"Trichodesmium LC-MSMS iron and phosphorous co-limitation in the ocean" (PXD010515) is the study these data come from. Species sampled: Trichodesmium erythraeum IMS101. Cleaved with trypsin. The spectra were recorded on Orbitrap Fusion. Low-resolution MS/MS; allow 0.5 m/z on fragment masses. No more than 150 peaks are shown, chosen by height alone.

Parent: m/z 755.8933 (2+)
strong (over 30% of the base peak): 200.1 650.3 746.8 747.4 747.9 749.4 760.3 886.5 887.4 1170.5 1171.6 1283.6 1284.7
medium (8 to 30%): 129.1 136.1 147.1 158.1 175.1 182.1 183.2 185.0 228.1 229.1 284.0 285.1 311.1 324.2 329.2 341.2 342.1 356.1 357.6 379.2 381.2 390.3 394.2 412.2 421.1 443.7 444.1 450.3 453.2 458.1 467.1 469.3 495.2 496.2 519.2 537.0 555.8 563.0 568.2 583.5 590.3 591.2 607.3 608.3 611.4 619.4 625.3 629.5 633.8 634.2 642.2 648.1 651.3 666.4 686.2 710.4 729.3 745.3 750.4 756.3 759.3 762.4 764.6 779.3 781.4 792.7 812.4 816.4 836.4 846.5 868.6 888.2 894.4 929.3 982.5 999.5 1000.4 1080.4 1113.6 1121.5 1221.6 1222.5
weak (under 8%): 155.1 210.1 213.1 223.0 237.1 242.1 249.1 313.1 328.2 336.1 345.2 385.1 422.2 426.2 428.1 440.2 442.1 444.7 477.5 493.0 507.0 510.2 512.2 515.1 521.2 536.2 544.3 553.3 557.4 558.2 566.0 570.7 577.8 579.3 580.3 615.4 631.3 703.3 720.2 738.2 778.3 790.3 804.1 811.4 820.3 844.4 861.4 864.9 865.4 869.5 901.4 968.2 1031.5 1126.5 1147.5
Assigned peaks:
* 175.1 = y1 +R
* 390.3 = y3 +SQ
* 519.2 = y4 +E
* 650.3 = y5 +M
* 749.4 = y6 +V
* 886.5 = y7 +H
* 443.7 = y7 2+
* 999.5 = y8 +I
* 1113.6 = y9 +N
* 557.4 = y9 2+
* 1170.5 = y10 +G
* 1283.6 = y11 +L
* 228.1 = b2 +QV
* 341.2 = b3 +L
* 512.2 = b5 +GN
* 625.3 = b6 +I
* 762.4 = b7 +H
* 861.4 = b8 +V
* 158.1 = y1-NH3
* 982.5 = y8-NH3
* 210.1 = b2-H2O
* 324.2 = b3-NH3
* 381.2 = b4-NH3
* 495.2 = b5-NH3
* 607.3 = b6-H2O
* 608.3 = b6-NH3
* 844.4 = b8-NH3
* 200.1 = a2
* 746.8 = prec-H2O 2+
* 651.3 = y5 isotope
* 750.4 = y6 isotope
* 887.4 = y7 isotope
* 1000.4 = y8 isotope
* 1171.6 = y10 isotope
* 1284.7 = y11 isotope
Candidate: QVLGNIHVMESQR (prob. 0.99)
Modifications: none | Molecular formula: C63H107N21O20S | Theoretical neutral mass: 1509.7722 Da | Precursor mass error: -0.1 ppm | Intensity explained: 42% | Protein match: Phycobilisome linker polypeptide (Tery_4105, Q10XB1) | Measured neutral mass: 1509.772 Da